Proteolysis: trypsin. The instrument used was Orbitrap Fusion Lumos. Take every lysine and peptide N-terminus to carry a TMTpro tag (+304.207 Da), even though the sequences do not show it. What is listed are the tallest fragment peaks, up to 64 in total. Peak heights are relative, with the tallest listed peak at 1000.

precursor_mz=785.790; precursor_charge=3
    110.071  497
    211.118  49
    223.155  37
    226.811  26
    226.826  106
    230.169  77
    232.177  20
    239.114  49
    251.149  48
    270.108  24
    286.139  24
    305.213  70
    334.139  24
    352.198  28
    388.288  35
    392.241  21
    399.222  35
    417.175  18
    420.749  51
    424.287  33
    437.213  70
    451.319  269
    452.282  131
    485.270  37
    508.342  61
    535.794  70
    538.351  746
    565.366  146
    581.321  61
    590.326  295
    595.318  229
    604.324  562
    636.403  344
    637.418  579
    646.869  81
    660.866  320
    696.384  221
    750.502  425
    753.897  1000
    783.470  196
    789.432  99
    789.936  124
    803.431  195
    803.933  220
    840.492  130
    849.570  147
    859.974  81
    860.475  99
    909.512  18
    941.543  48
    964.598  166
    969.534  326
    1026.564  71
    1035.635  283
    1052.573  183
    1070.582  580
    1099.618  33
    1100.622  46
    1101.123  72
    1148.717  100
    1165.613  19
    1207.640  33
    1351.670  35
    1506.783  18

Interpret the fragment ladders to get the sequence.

Given a precursor m/z of 785.790 and a charge of 3+, the neutral mass equals 2354.348 Da.

y series, reading in from the C-terminus, initial value water plus a proton (19.018):
y1 451.319: +432.301 = K(+304.21)
y2 538.351: +87.032 = S
y3 637.418: +99.067 = V
y4 750.502: +113.084 = L/I
y5 849.570: +99.068 = V
y6 964.598: +115.028 = D
y7 1035.635: +71.037 = A
y8 1148.717: +113.082 = L/I
Beyond the last y ion, up to the whole peptide (MH+): 1206.64 = a gap that this step does not resolve

b ions: N-terminus first, starting mass one proton (1.007):
b1 452.282: +451.275 = F with the terminal +304.21
b2 565.366: +113.084 = L/I
b3 636.403: +71.037 = A
b4 783.470: +147.067 = F
b5 840.492: +57.022 = G
b6 969.534: +129.042 = E
b7 1070.582: +101.048 = T
b8 1207.640: +137.058 = H
b ion 1506.783: +299.143 = a gap that this step does not resolve

Spectrum assigned to FLAFGETHLADVLVSK (calc. 2354.350 Da). The mass differences alone cannot distinguish L from I.

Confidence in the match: 99%
Fragment assignments:
451.319: y_1+
538.351: y_2+
637.418: y_3+
750.502: y_4+
849.570: y_5+
964.598: y_6+
1035.635: y_7+
1148.717: y_8+
860.475: y_13++
452.282: b_1+
565.366: b_2+
636.403: b_3+
783.470: b_4+
840.492: b_5+
969.534: b_6+
1070.582: b_7+
1207.640: b_8+
604.324: b_8++
660.866: b_9++
696.384: b_10++
1506.783: b_11+
753.897: b_11++
803.431: b_12++
859.974: b_13++
909.512: b_14++
1052.573: b_7-H2O+
595.318: b_8-H2O++
424.287: a_1+
941.543: a_6+
211.118: int. TH-CO
223.155: int. HL-CO
239.114: int. TH
251.149: int. HL
286.139: int. ADV
334.139: int. FGE
352.198: int. THL
399.222: int. LADV
437.213: int. HLAD
110.071: H immonium
305.213: cleaved tag
803.933: b_12++ iso1